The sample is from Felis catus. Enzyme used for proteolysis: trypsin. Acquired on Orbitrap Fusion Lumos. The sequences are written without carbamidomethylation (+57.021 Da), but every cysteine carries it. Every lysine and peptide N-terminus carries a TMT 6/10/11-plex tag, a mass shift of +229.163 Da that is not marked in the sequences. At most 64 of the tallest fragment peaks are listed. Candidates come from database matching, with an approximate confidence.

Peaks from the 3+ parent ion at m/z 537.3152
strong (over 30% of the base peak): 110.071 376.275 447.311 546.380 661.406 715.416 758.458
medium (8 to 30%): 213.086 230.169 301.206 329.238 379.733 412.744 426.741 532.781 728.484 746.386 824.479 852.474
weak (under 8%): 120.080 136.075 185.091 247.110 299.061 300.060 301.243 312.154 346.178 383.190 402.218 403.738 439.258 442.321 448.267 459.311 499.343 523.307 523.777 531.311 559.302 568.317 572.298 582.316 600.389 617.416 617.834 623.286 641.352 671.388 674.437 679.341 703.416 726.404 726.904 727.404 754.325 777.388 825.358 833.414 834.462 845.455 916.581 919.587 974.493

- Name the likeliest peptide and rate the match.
  VLGTDHPDVAK - confident, 99%

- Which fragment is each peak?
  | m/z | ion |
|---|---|
| 110.07 | Imm-H |
| 185.09 | internal-PD-CO |
| 213.09 | internal-PD |
| 230.17 | cleaved tag |
| 301.24 | a1 |
| 312.15 | internal-PDV |
| 329.24 | b1 |
| 376.28 | y1 |
| 379.73 | y5++ |
| 383.19 | internal-PDVA |
| 426.74 | b6++ |
| 439.26 | y6-H2O++ |
| 442.32 | b2 |
| 447.31 | y2 |
| 448.27 | y6++ |
| 499.34 | b3 |
| 523.78 | b8-H2O++ |
| 531.31 | prec-H2O+++ |
| 532.78 | b8++ |
| 546.38 | y3 |
| 582.32 | b9++ |
| 600.39 | b4 |
| 617.83 | b10++ |
| 641.35 | y10++ |
| 661.41 | y4 |
| 715.42 | b5 |
| 758.46 | y5 |
| 824.48 | a6 |
| 834.46 | b6-H2O |
| 852.47 | b6 |

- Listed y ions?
  y1, y2, y3, y4, y5, y6 and y10.

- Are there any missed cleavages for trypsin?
  None.

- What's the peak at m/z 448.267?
  It is y6++ at m/z 448.267: the last 6 residues (HPDVAK), charge 2+.

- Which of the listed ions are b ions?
  b1, b2, b3, b4, b5, b6, b8, b9 and b10.